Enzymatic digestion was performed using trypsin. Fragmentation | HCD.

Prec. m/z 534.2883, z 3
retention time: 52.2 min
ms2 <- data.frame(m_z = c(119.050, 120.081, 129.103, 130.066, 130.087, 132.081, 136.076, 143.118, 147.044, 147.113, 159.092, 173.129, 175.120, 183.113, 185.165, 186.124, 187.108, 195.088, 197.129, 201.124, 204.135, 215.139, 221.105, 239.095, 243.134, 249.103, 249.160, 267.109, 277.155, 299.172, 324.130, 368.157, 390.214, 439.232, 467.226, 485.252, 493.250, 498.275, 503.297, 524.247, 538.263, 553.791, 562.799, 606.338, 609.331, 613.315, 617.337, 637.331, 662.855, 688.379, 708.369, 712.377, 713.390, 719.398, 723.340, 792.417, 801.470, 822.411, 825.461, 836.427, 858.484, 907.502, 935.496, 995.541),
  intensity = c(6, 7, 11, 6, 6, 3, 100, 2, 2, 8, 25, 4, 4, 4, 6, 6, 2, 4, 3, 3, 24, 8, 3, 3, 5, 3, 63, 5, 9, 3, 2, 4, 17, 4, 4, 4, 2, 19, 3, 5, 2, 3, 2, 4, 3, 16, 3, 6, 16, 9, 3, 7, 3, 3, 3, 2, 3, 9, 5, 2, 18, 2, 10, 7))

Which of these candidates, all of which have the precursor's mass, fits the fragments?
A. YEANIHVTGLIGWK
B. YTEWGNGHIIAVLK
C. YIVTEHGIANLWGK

Option C, YIVTEHGIANLWGK. Matches among the b and y ions: 5 for A, 2 for B and 15 for C.

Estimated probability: 0.99
Marked peaks: 147.11 (y1); 204.14 (y2); 390.21 (y3); 503.30 (y4); 617.34 (y5); 688.38 (y6); 801.47 (y7); 858.48 (y8); 995.54 (y9); 498.28 (y9 2+); 562.80 (y10 2+); 613.32 (y11 2+); 662.86 (y12 2+); 719.40 (y13 2+); 277.16 (b2); 129.10 (y1-H2O); 130.09 (y1-NH3); 186.12 (y2-H2O); 187.11 (y2-NH3); 553.79 (y10-H2O 2+); 249.16 (a2); 173.13 (int(VT-CO)); 183.11 (int(VT-H2O)); 195.09 (int(HG)); 201.12 (int(VT)); 267.11 (int(EH)); 299.17 (int(IAN)); 324.13 (int(EHG)); 368.16 (int(TEH)); 467.23 (int(VTEH)); 485.25 (int(ANLW)); 136.08 (imm(Y)); 159.09 (imm(W))